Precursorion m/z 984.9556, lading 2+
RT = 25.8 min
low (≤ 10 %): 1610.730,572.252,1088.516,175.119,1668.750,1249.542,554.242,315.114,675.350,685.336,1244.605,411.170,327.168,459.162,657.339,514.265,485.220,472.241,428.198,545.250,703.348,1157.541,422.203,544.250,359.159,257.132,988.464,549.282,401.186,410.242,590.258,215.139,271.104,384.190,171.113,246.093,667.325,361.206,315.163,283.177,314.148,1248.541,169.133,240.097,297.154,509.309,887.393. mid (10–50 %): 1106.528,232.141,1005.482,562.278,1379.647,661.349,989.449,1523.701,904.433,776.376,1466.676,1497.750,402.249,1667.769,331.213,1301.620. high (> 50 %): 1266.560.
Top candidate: IGMGSGSIC(+57.02)TTQDVC(+57.02)AVGR, firm
Formula: C77H133N25O29S3; Theoretical neutral mass: 1967.8863 Da; Precursor error: +5.2 ppm; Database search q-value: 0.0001
Labelled peaks: 175.12 -> y1+ +R, 232.14 -> y2+ +G, 331.21 -> y3+ +V, 402.25 -> y4+ +A, 562.28 -> y5+ +C(+57.02), 661.35 -> y6+ +V, 776.38 -> y7+ +D, 904.43 -> y8+ +Q, 1005.48 -> y9+ +T, 1106.53 -> y10+ +T, 1266.56 -> y11+ +C(+57.02), 1379.65 -> y12+ +I, 1466.68 -> y13+ +S, 1523.70 -> y14+ +G, 1610.73 -> y15+ +S, 1667.77 -> y16+ +G, 171.11 -> b2+ +IG, 590.26 -> b7+, 703.35 -> b8+ +I, 545.25 -> y5-NH3+, 988.46 -> y9-NH3+, 1088.52 -> y10-H2O+, 1248.54 -> y11-H2O+, 1249.54 -> y11-NH3+, 428.20 -> b5-H2O+, 485.22 -> b6-H2O+, 572.25 -> b7-H2O+, 685.34 -> b8-H2O+, 675.35 -> a8+, 246.09 -> GMG internal

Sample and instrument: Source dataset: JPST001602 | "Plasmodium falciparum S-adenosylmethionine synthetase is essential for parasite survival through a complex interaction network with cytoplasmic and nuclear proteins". Recorded for this sample: organism: Plasmodium falciparum; strain: NF54; extract: streptavidin pull-down of biotinylated proteins; method: nanoLC-MS/MS Orbitrap Exploris 480 DDA positive mode. Peptides were produced with trypsin as the protease. The spectra were recorded with HCD fragmentation.